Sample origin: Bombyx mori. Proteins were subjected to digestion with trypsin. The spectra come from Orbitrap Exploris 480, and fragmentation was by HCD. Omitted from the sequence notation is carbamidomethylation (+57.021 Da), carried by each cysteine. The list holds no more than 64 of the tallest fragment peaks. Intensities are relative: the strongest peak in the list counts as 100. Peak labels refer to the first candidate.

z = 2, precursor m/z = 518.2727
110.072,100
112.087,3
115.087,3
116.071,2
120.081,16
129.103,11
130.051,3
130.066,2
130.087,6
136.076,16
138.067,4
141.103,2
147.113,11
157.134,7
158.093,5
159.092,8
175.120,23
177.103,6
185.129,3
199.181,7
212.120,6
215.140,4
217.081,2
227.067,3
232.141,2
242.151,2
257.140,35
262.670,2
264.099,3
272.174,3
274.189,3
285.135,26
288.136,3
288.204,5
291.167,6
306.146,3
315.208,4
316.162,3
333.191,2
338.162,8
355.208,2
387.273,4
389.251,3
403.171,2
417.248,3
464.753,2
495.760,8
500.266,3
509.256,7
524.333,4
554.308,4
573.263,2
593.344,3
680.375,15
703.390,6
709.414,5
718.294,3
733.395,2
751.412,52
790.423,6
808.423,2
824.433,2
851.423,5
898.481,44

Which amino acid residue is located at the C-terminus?
R, arginine.

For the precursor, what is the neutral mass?
1034.531 Da. Working: subtract the proton mass 1.00728 from the m/z, then multiply by 2.

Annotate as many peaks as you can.
y1 (175.120), y2 (232.141), y3 (333.191), y5 (593.344), y6 (680.375), y7 (751.412), y8 (898.481), b2 (285.135), y1-NH3 (158.093), y3-NH3 (316.162), y7-H2O (733.395), b3-H2O (338.162), a2 (257.140), int LT (215.140), int FAS-H2O (288.136), int FAS (306.146), H immonium (110.072), R-NH3 immonium (112.087), F immonium (120.081)

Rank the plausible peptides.
HFASFLTGR
Estimated probability: 0.99

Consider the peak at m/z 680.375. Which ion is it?
m/z 680.375 is due to y6, that is, the last 6 residues (SFLTGR), charge 1+.

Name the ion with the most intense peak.
What appears at m/z 110.072 is H immonium, namely the immonium ion of histidine.

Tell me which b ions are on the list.
b2.